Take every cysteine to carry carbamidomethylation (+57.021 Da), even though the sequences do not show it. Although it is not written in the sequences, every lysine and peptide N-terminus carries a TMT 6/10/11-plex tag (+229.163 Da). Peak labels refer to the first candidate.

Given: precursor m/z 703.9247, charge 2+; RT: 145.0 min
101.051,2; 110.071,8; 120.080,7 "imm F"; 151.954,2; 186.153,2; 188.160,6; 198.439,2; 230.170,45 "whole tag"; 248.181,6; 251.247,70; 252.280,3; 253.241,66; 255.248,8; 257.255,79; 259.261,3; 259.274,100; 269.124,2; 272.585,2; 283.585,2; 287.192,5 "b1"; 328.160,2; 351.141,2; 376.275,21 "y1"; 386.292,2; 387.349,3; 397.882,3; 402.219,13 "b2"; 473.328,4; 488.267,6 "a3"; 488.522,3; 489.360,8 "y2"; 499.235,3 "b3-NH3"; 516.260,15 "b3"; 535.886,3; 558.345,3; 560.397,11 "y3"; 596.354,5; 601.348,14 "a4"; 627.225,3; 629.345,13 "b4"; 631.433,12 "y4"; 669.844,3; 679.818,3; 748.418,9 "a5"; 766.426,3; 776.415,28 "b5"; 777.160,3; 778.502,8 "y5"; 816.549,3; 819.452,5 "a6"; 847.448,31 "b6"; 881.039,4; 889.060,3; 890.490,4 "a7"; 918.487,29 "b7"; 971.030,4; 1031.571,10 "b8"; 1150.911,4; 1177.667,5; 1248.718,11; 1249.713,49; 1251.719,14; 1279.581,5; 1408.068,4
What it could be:
  GDNLFAAIK, very high, 99%
PTMs: only the fixed ones
Calculated mass: 1405.8335 Da
Share of listed intensity explained: 37%
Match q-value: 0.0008
From protein: PBZ-type domain-containing protein (MGAL_10B003365, A0A8B6FST6)
Species: Mytilus galloprovincialis
Order not fixed by the main ion series: none

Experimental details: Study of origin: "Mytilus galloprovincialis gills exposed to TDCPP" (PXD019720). Taxonomy: Mytilus galloprovincialis. The sample: run type: fraction series; material: gills; mixed conditions: control, solvent control (acetone) and TDCPP 10 µg/L at 7 and 28 days; extract: high pH reversed-phase peptide fraction; fraction: fraction 6. The proteins underwent trypsin digestion. The peptides were measured on LTQ Orbitrap Elite.